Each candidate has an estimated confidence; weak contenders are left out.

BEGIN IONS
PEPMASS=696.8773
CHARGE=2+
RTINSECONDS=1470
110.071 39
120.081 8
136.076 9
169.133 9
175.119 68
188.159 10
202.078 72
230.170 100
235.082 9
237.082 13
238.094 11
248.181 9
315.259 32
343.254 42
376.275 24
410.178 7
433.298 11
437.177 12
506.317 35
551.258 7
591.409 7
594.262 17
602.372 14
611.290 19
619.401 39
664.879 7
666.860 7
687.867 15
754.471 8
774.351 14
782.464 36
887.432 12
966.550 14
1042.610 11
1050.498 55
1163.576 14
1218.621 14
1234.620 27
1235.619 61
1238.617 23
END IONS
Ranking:
  [TMT6plex]-IYIYPSHDR | 50%
  [TMT6plex]-LYIYPSHDR | 50%
Observed mass: 1391.740 Da
Annotation for the leading candidate: 110.071: H immonium, 136.076: Y immonium, 175.119: y1, 230.170: whole tag, 315.259: a1, 343.254: b1, 410.178: y3-NH3, 437.177: internal-PSHD, 506.317: b2, 591.409: a3, 594.262: y5-NH3, 611.290: y5, 619.401: b3, 687.867: prec-H2O(2+), 754.471: a4, 774.351: y6, 782.464: b4, 887.432: y7, 966.550: b6, 1050.498: y8

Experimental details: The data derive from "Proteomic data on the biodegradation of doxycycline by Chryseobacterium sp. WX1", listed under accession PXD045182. Sample: Chryseobacterium sp. P567. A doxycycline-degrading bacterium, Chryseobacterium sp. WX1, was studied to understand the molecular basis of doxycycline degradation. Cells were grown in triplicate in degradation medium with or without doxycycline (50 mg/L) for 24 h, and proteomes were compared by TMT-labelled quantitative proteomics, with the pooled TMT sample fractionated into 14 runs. Experimental condition: strain: WX1; material: cells; time: 24 h; medium: doxycycline degradation medium. The protein sample was treated with trypsin for digestion. Spectra from Orbitrap Exploris 480, fragmentation method HCD.